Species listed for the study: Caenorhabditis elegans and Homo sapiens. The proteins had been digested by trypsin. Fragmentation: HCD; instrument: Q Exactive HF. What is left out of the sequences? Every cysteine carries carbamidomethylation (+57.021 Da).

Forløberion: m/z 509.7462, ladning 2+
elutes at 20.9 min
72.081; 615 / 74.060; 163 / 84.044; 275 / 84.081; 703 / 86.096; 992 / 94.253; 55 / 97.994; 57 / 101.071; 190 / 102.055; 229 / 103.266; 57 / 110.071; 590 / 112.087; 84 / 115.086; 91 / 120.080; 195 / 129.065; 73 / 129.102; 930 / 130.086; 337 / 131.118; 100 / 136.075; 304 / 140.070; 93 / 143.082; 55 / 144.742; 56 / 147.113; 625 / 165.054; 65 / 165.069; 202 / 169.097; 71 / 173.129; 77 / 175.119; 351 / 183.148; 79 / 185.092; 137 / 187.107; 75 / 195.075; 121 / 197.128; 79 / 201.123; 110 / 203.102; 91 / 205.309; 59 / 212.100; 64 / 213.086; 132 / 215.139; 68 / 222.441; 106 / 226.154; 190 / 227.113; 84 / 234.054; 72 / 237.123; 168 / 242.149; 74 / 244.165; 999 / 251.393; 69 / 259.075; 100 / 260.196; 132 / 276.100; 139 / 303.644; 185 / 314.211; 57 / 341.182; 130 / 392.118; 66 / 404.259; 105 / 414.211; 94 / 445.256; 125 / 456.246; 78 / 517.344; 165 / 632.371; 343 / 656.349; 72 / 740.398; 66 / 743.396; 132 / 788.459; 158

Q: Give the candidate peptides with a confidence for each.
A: M[+15.9949]QSLSPDPK
P(correct): 0.99

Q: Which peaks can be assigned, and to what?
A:
Q-NH3 immonium: 84.044
K-NH3 immonium: 84.081
L/I immonium: 86.096
Q immonium: 101.071
y1-H2O: 129.102
y1-NH3: 130.086
y1: 147.113
y2-H2O: 226.154
y2: 244.165
b2-NH3: 259.075
b2: 276.100
y3-H2O: 341.182
y4: 456.246
y7: 743.396

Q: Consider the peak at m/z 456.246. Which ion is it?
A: Identity of m/z 456.246: y4 - the last 4 residues (PDPK), charge 1+.